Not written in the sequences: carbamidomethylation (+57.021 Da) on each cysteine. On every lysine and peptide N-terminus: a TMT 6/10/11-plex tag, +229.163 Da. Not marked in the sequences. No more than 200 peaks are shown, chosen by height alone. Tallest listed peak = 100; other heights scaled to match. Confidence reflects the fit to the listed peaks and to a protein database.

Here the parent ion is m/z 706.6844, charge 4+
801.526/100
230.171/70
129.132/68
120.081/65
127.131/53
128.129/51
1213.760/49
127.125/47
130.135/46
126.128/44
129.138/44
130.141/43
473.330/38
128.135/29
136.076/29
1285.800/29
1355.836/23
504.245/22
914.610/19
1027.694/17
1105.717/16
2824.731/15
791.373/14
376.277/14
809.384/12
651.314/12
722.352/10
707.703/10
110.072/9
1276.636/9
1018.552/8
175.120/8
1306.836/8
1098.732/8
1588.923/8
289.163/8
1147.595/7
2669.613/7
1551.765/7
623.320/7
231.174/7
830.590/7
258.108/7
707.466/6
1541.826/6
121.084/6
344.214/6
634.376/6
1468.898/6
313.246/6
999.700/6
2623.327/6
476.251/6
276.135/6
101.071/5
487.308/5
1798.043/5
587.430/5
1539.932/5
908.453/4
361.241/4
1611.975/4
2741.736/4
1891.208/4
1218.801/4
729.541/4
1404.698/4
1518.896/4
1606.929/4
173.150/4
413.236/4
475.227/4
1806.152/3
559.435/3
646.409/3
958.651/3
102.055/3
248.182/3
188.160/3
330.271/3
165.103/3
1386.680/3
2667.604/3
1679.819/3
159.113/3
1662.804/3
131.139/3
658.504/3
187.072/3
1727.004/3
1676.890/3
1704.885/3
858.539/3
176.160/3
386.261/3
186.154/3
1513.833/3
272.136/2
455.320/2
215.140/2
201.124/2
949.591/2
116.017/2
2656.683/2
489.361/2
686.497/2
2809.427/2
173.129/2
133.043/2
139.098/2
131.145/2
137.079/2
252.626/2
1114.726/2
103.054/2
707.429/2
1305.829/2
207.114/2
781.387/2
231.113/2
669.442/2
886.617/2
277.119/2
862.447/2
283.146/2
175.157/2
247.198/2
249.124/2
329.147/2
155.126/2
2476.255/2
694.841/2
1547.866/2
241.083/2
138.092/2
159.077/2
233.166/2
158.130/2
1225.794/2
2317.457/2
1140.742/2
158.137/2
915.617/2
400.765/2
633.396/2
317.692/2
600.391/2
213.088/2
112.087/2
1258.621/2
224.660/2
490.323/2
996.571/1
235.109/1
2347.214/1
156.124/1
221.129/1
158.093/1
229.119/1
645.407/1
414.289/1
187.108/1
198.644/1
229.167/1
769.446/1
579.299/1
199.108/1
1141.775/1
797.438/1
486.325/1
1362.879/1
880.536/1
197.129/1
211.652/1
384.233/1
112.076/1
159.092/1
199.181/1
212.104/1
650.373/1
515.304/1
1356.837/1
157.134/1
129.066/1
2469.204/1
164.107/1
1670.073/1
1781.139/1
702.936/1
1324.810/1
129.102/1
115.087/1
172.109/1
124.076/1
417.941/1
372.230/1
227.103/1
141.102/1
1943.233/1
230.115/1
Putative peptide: KVDIIADAAYSIFQKPK (near certain)
Modifications: only the fixed ones | Theoretical neutral mass: 2822.7081 Da | Precursor error: +0.1 ppm | Matched intensity: 66% | Bond coverage: 16 of 16 | Source protein: Hydroxysteroid dehydrogenase-like protein 2 (HSDL2, Q6YN16) | Location: 220-236 | Species: Homo sapiens | Residues the ladder does not order: none
Fragment annotation: b3+ (801.526); intact tag (230.171); reporter (129.132); immonium F (120.081); reporter (127.131); reporter (128.129); b7+ (1213.760); reporter (127.125); reporter (130.135); reporter (126.128); reporter (129.138); reporter (130.141); y2+ (473.330); reporter (128.135); immonium Y (136.076); b9+ (1355.836); b4+ (914.610); b5+ (1027.694); y5+ (1105.717); y1+ (376.277); b6+ (1098.732); intact tag isotope (231.174); y3+ (830.590); int. ADA (258.108); immonium F isotope (121.084); y8+ (1468.898); a5+ (999.700); int. SIFQ (476.251); int. FQ (276.135); immonium Q (101.071); b1+ (587.430); y9+ (1539.932); y6+ (1218.801); b10+ (1518.896); a1+ (559.435); y4+ (958.651); reporter (131.139); a2+ (658.504); int. AD (187.072); y2-H2O+ (455.320); int. SI (201.124); b2+ (686.497); int. SI-CO (173.129); reporter (131.145); immonium Y isotope (137.079); y7+ (1305.829); int. AY-CO (207.114); a4+ (886.617); int. ADAA (329.147); int. AD-CO (159.077); b4+ isotope (915.617); int. FQK (633.396); int. AY (235.109); int. DI (229.119); int. QK (486.325); b9+ isotope (1356.837)

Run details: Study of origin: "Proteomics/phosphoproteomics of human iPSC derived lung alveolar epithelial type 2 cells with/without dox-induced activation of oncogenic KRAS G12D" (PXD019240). Sample organism: Homo sapiens. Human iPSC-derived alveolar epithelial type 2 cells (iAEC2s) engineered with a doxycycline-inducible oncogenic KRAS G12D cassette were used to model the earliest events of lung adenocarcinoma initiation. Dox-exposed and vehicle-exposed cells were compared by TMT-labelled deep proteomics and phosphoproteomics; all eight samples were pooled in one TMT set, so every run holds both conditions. Sample conditions: strain: iPSC line with NKX2-1 GFP and SFTPC tdTomato reporters; material: iPSC-derived alveolar epithelial type 2 cells; genotype: doxycycline-inducible KRAS G12D in AAVS1; extract: whole proteome; tmt mix: doxycycline vs vehicle. The proteins were cleaved with trypsin. Source instrument: Q Exactive HF-X. Peaks come from MaxQuant's processed lists, in which most multiply charged fragments are given as 1+.